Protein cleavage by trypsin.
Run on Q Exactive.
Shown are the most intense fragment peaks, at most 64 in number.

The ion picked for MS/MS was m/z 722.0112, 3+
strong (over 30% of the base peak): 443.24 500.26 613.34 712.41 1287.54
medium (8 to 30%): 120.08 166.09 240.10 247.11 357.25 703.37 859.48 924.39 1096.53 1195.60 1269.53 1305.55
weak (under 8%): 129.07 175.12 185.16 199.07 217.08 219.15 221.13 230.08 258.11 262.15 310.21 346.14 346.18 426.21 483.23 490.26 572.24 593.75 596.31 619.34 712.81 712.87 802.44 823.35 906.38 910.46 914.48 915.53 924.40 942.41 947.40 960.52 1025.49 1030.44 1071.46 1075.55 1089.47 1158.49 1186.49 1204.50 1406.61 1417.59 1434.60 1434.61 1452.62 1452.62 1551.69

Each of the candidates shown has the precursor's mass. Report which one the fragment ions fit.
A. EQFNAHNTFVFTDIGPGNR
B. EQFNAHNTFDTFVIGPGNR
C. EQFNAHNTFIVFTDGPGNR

B

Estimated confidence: 99%
Labelled peaks: 120.08 [F immonium], 175.12 [y1+], 199.07 [int DT-H2O], 217.08 [int DT], 240.10 [b2-H2O+], 258.11 [b2+], 346.18 [y3+], 426.21 [y4-NH3+], 443.24 [y4+], 483.23 [y5-NH3+], 500.26 [y5+], 572.24 [b5-H2O+], 593.75 [b10-H2O++], 596.31 [y6-NH3+], 613.34 [y6+], 712.41 [y7+], 823.35 [b7-H2O+], 859.48 [y8+], 924.40 [b8-H2O+], 942.41 [b8+], 960.52 [y9+], 1071.46 [b9-H2O+], 1075.55 [y10+], 1089.47 [b9+], 1186.49 [b10-H2O+], 1204.50 [b10+], 1287.54 [b11-H2O+], 1305.55 [b11+], 1434.61 [b12-H2O+], 1452.62 [b12+], 1551.69 [b13+]
Another precursor seems to contribute: VM[Oxidation]VADYQFDPLK/2 at m/z 721.36, with 247.11 [b2+], 357.25 [y3+], 619.34 [y5+], 910.46 [y7+], 1025.49 [y8+], 1096.53 [y9+], 1195.60 [y10+]